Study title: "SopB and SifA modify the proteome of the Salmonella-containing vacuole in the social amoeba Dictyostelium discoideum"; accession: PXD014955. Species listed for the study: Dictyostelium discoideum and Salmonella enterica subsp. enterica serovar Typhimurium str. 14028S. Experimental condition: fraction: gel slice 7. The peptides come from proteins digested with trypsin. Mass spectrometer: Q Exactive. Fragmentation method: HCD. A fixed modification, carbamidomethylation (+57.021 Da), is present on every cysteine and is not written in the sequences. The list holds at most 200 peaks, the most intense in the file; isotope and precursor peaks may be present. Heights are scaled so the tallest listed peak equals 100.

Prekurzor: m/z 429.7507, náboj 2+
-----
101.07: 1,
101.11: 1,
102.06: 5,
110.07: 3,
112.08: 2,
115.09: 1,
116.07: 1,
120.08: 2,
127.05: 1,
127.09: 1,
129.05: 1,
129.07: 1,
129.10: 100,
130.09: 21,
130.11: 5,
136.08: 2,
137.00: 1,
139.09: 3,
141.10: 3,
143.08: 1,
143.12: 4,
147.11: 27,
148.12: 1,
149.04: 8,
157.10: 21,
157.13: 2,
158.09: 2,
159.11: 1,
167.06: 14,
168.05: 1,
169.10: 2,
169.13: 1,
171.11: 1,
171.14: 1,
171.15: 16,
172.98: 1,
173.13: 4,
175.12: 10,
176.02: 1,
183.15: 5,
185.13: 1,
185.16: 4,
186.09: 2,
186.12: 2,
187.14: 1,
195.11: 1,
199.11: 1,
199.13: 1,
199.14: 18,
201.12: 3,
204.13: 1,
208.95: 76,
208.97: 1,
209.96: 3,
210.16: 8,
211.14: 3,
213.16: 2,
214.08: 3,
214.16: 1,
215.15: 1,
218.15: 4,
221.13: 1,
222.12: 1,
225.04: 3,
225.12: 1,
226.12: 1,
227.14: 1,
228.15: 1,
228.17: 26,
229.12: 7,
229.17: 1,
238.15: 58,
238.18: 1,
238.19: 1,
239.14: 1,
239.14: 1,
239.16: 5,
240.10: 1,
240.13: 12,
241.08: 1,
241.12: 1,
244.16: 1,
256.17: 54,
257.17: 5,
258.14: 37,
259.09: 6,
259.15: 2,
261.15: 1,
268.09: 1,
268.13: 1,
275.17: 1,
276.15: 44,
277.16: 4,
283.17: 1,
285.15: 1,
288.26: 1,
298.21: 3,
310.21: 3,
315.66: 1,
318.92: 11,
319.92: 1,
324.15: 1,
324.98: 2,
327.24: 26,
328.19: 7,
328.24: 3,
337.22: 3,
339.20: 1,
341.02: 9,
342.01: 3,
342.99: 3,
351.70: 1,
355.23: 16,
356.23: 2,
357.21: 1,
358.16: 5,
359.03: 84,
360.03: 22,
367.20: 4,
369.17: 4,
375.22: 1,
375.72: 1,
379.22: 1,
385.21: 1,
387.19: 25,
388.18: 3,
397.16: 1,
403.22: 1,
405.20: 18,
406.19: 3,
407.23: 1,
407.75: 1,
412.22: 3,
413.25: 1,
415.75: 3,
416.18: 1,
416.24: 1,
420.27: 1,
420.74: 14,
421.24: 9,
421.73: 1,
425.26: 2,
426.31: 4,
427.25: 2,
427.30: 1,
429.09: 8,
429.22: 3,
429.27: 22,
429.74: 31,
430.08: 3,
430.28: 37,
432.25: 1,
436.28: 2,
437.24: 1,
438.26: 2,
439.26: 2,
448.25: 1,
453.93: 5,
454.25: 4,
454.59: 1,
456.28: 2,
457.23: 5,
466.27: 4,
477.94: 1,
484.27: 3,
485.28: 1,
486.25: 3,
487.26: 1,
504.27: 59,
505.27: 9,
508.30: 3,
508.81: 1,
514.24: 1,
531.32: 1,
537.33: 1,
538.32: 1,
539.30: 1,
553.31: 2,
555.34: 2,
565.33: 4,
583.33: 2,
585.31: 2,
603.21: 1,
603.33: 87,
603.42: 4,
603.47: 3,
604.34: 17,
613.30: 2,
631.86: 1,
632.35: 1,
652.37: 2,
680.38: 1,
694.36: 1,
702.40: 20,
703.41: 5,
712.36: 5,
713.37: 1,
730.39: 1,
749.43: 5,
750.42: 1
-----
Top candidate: [+27.9949]-KVVVEEK
Probability correct: 85%
Other candidates: none in contention
Modified residues: formylation on the N-terminus
Formula: C38H67N9O13
Monoisotopic mass: 857.4858 Da
Mass error: +1.2 ppm
Explained intensity: 57%
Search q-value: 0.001
Protein match: Large ribosomal subunit protein uL10 (rplp0, P22685)
Protein positions: 285-291
Measured neutral mass: 857.487 Da
Residues the ladder does not order: none
Fragment annotation:
101.11 → imm. K
102.06 → imm. E
129.10 → a1
130.09 → y1-NH3
130.11 → a1 iso1
147.11 → y1
148.12 → y1 iso1
157.10 → b1
171.15 → internal VV-CO
199.14 → internal VV
201.12 → internal VE-CO
228.17 → a2
229.12 → internal VE
229.17 → a2 iso1
238.15 → b2-H2O
239.14 → b2-NH3
241.08 → internal EE-H2O
256.17 → b2
257.17 → b2 iso1
258.14 → y2-H2O
259.09 → internal EE
259.15 → y2-H2O iso1
276.15 → y2
277.16 → y2 iso1
283.17 → b5-H2O(2+)
327.24 → a3
328.19 → internal VVE
328.24 → a3 iso1
337.22 → b3-H2O
351.70 → y6(2+)
355.23 → b3
358.16 → internal VEE
387.19 → y3-H2O
405.20 → y3
420.74 → prec-H2O(2+)
421.24 → prec-H2O(2+) iso1
457.23 → internal VVEE
504.27 → y4
505.27 → y4 iso1
565.33 → b5-H2O
603.33 → y5
604.34 → y5 iso1
702.40 → y6
703.41 → y6 iso1